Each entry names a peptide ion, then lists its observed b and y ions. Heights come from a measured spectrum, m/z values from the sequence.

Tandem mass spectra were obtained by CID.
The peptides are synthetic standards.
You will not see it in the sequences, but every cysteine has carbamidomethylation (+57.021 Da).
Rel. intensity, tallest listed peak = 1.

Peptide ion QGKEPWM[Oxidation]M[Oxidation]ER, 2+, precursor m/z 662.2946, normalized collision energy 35
569.7546 ; intensité 0.50 (y8²⁺)
598.2324 ; intensité 0.25 (y4)
881.3644 ; intensité 1.00 (y6)
1010.4070 ; intensité 0.38 (y7)

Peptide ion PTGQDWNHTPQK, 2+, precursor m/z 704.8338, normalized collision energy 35
372.2242 ; intensité 0.95 (y3)
384.1878 ; intensité 0.14 (b4)
455.7301 ; intensité 0.05 (y7²⁺)
473.2718 ; intensité 0.45 (y4)
499.2147 ; intensité 0.68 (b5)
519.2254 ; intensité 0.05 (b9²⁺)
577.2729 ; intensité 0.05 (y9²⁺)
605.7836 ; intensité 0.50 (y10²⁺)
610.3307 ; intensité 0.27 (y5)
631.7811 ; intensité 0.23 (b11²⁺)
656.3074 ; intensité 0.68 (y11²⁺)
685.2940 ; intensité 0.14 (b6)
724.3737 ; intensité 0.18 (y6)
799.3369 ; intensité 0.09 (b7)
910.4530 ; intensité 0.73 (y7)
936.3959 ; intensité 0.45 (b8)
1025.4799 ; intensité 0.27 (y8)
1037.4435 ; intensité 1.00 (b9)
1210.5599 ; intensité 0.14 (y10)
1262.5549 ; intensité 0.09 (b11)

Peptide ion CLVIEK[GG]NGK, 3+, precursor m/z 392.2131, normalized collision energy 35
147.1128 ; intensité 0.01 (y1)
204.1343 ; intensité 0.03 (y2)
274.1220 ; intensité 0.06 (b2)
280.6612 ; intensité 0.05 (y4²⁺)
318.1772 ; intensité 0.09 (y3)
345.1825 ; intensité 0.04 (y5²⁺)
373.1904 ; intensité 1.00 (b3)
401.7245 ; intensité 0.05 (y6²⁺)
429.2311 ; intensité 0.04 (b6²⁺)
451.2587 ; intensité 0.13 (y7²⁺)
486.2745 ; intensité 0.09 (b4)
507.8008 ; intensité 0.02 (y8²⁺)
514.7633 ; intensité 0.02 (b8²⁺)
560.3151 ; intensité 0.07 (y4)
615.3171 ; intensité 0.02 (b5)
689.3577 ; intensité 0.04 (y5)
802.4418 ; intensité 0.02 (y6)
901.5101 ; intensité 0.02 (y7)

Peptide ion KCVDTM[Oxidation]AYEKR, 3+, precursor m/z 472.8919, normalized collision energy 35
152.1106 ; intensité 0.02 (y2²⁺)
175.1190 ; intensité 0.04 (y1)
289.1329 ; intensité 0.04 (b2)
298.1635 ; intensité 0.06 (y4²⁺)
303.2139 ; intensité 0.12 (y2)
333.6821 ; intensité 0.07 (y5²⁺)
376.1593 ; intensité 0.05 (b6²⁺)
388.2013 ; intensité 0.02 (b3)
407.1998 ; intensité 0.03 (y6²⁺)
411.6779 ; intensité 0.02 (b7²⁺)
432.2565 ; intensité 0.17 (y3)
457.7237 ; intensité 0.50 (y7²⁺)
503.2282 ; intensité 0.16 (b4)
515.2371 ; intensité 0.07 (y8²⁺)
564.7713 ; intensité 0.14 (y9²⁺)
595.3198 ; intensité 0.23 (y4)
604.2759 ; intensité 0.08 (b5)
644.7867 ; intensité 1.00 (y10²⁺)
666.3569 ; intensité 0.19 (y5)
751.3113 ; intensité 0.05 (b6)
822.3484 ; intensité 0.06 (b7)
914.4400 ; intensité 0.03 (y7)
1029.4669 ; intensité 0.02 (y8)
1114.4543 ; intensité 0.02 (b9)

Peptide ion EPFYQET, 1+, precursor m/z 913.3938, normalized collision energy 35
377.1667 ; intensité 0.18 (y3)
537.2344 ; intensité 0.14 (b4)
540.2300 ; intensité 0.32 (y4)
665.2930 ; intensité 0.41 (b5)
687.2985 ; intensité 0.27 (y5)
784.3512 ; intensité 0.05 (y6)
794.3356 ; intensité 1.00 (b6)

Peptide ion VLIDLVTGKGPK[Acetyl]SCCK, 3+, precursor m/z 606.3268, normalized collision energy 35
213.1598 ; intensité 0.06 (b2)
326.2438 ; intensité 0.02 (b3)
411.1859 ; intensité 0.03 (y6²⁺)
439.6966 ; intensité 0.05 (y7²⁺)
441.2708 ; intensité 0.05 (b4)
503.7440 ; intensité 0.02 (y8²⁺)
532.2548 ; intensité 0.19 (y9²⁺)
554.3548 ; intensité 0.08 (b5)
582.7786 ; intensité 0.22 (y10²⁺)
632.3129 ; intensité 0.21 (y11²⁺)
653.4232 ; intensité 0.05 (b6)
688.8549 ; intensité 0.10 (y12²⁺)
746.3683 ; intensité 0.32 (y13²⁺)
754.4709 ; intensité 0.04 (b7)
802.9104 ; intensité 1.00 (y14²⁺)
859.4524 ; intensité 0.04 (y15²⁺)
878.3859 ; intensité 0.01 (y7)
939.5873 ; intensité 0.02 (b9)

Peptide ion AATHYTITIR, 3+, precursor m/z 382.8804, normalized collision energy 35
143.0815 ; intensité 0.05 (b2)
175.1190 ; intensité 0.02 (y1)
195.1290 ; intensité 0.06 (y3²⁺)
251.6710 ; intensité 0.04 (y4²⁺)
288.2030 ; intensité 0.05 (y2)
323.1532 ; intensité 0.05 (b6²⁺)
389.2507 ; intensité 0.28 (y3)
430.2191 ; intensité 0.03 (b8²⁺)
452.2560 ; intensité 0.01 (y7²⁺)
502.7798 ; intensité 1.00 (y8²⁺)
538.2984 ; intensité 0.10 (y9²⁺)
645.2991 ; intensité 0.05 (b6)
758.3832 ; intensité 0.02 (b7)

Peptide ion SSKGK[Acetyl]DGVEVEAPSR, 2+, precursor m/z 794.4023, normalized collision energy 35
303.1663 ; intensité 0.02 (b3)
359.2037 ; intensité 0.24 (y3)
360.1878 ; intensité 0.07 (b4)
430.2408 ; intensité 0.52 (y4)
530.2933 ; intensité 0.14 (b5)
559.2834 ; intensité 0.26 (y5)
643.3228 ; intensité 0.02 (y12²⁺)
645.3203 ; intensité 0.63 (b6)
658.3519 ; intensité 0.32 (y6)
702.3417 ; intensité 0.04 (b7)
707.3702 ; intensité 0.70 (y13²⁺)
750.8863 ; intensité 0.07 (y14²⁺)
787.3945 ; intensité 0.29 (y7)
801.4101 ; intensité 0.03 (b8)
886.4629 ; intensité 0.07 (y8)
930.4527 ; intensité 0.13 (b9)
943.4843 ; intensité 1.00 (y9)
1029.5211 ; intensité 0.13 (b10)
1058.5112 ; intensité 0.44 (y10)
1158.5637 ; intensité 0.25 (b11)
1228.6168 ; intensité 0.09 (y11)
1229.6008 ; intensité 0.26 (b12)
1285.6383 ; intensité 0.43 (y12)
1413.7333 ; intensité 0.02 (y13)

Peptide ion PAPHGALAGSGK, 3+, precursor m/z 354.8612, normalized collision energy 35
147.1128 ; intensité 0.06 (y1)
169.0972 ; intensité 0.18 (b2)
174.5975 ; intensité 0.01 (y4²⁺)
202.1080 ; intensité 0.38 (b4²⁺)
204.1343 ; intensité 0.03 (y2)
210.1161 ; intensité 0.02 (y5²⁺)
230.6188 ; intensité 0.42 (b5²⁺)
266.1499 ; intensité 1.00 (b3)
266.6581 ; intensité 0.24 (y6²⁺)
291.1663 ; intensité 0.04 (y3)
322.6794 ; intensité 0.72 (b7²⁺)
330.6874 ; intensité 0.10 (y8²⁺)
348.1878 ; intensité 0.54 (y4)
386.7086 ; intensité 0.06 (b9²⁺)
399.2169 ; intensité 0.33 (y9²⁺)
403.2088 ; intensité 0.17 (b4)
419.2249 ; intensité 0.73 (y5)
430.2247 ; intensité 0.19 (b10²⁺)
447.7432 ; intensité 0.69 (y10²⁺)
458.7354 ; intensité 0.12 (b11²⁺)
460.2303 ; intensité 0.04 (b5)
483.2618 ; intensité 0.21 (y11²⁺)
531.2674 ; intensité 0.19 (b6)
532.3090 ; intensité 0.45 (y6)
603.3461 ; intensité 0.07 (y7)
644.3515 ; intensité 0.05 (b7)
660.3675 ; intensité 0.23 (y8)

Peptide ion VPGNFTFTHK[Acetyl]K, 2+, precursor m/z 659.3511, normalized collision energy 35
317.2183 ; intensité 0.05 (y2)
368.1928 ; intensité 0.02 (b4)
454.2773 ; intensité 0.04 (y3)
515.2612 ; intensité 0.03 (b5)
532.7798 ; intensité 0.02 (y8²⁺)
555.3250 ; intensité 0.06 (y4)
561.2905 ; intensité 0.12 (y9²⁺)
586.2984 ; intensité 0.14 (b10²⁺)
609.8170 ; intensité 1.00 (y10²⁺)
616.3090 ; intensité 0.03 (b6)
702.3933 ; intensité 0.06 (y5)
763.3774 ; intensité 0.01 (b7)
803.4410 ; intensité 0.13 (y6)
950.5094 ; intensité 0.07 (y7)
1001.4839 ; intensité 0.06 (b9)
1064.5524 ; intensité 0.02 (y8)
1121.5739 ; intensité 0.10 (y9)
1171.5895 ; intensité 0.03 (b10)
1218.6266 ; intensité 0.01 (y10)

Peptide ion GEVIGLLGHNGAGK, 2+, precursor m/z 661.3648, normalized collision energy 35
204.1343 ; intensité 0.02 (y2)
275.1714 ; intensité 0.02 (y3)
286.1397 ; intensité 0.22 (b3)
332.1928 ; intensité 0.05 (y4)
377.2037 ; intensité 0.02 (y8²⁺)
399.2238 ; intensité 0.06 (b4)
433.7458 ; intensité 0.02 (y9²⁺)
438.7505 ; intensité 0.04 (b9²⁺)
446.2358 ; intensité 0.17 (y5)
456.2453 ; intensité 0.09 (b5)
462.2565 ; intensité 0.12 (y10²⁺)
518.7985 ; intensité 0.41 (y11²⁺)
524.2827 ; intensité 0.09 (b11²⁺)
559.8013 ; intensité 0.03 (b12²⁺)
568.3328 ; intensité 0.31 (y12²⁺)
569.3293 ; intensité 0.25 (b6)
583.2947 ; intensité 0.22 (y6)
632.8541 ; intensité 0.01 (y13²⁺)
640.3162 ; intensité 1.00 (y7)
682.4134 ; intensité 0.13 (b7)
739.4349 ; intensité 0.06 (b8)
753.4002 ; intensité 0.66 (y8)
866.4843 ; intensité 0.19 (y9)
876.4938 ; intensité 0.14 (b9)
923.5057 ; intensité 0.92 (y10)
990.5367 ; intensité 0.09 (b10)
1036.5898 ; intensité 0.18 (y11)
1047.5582 ; intensité 0.04 (b11)
1118.5953 ; intensité 0.15 (b12)
1135.6582 ; intensité 0.02 (y12)
1175.6167 ; intensité 0.06 (b13)

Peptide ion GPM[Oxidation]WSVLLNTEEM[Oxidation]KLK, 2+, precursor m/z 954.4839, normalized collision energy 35
488.1962 ; intensité 0.05 (b4)
535.3272 ; intensité 0.10 (y4)
575.2283 ; intensité 0.10 (b5)
664.3698 ; intensité 0.10 (y5)
667.3734 ; intensité 0.05 (y11²⁺)
674.2966 ; intensité 0.10 (b6)
710.8895 ; intensité 0.05 (y12²⁺)
787.3807 ; intensité 0.10 (b7)
793.4124 ; intensité 0.15 (y6)
803.9291 ; intensité 0.10 (y13²⁺)
824.8891 ; intensité 0.10 (b14²⁺)
877.4468 ; intensité 0.15 (y14²⁺)
881.4312 ; intensité 0.30 (b15²⁺)
894.4601 ; intensité 0.35 (y7)
900.4648 ; intensité 1.00 (b8)
925.9731 ; intensité 0.40 (y15²⁺)
1008.5031 ; intensité 0.50 (y8)
1014.5077 ; intensité 0.10 (b9)
1121.5870 ; intensité 0.60 (y9)
1234.6711 ; intensité 0.50 (y10)
1244.5980 ; intensité 0.10 (b11)
1333.7396 ; intensité 0.25 (y11)
1373.6406 ; intensité 0.05 (b12)
1420.7716 ; intensité 0.20 (y12)
1606.8510 ; intensité 0.15 (y13)
1648.7710 ; intensité 0.10 (b14)
1761.8550 ; intensité 0.05 (b15)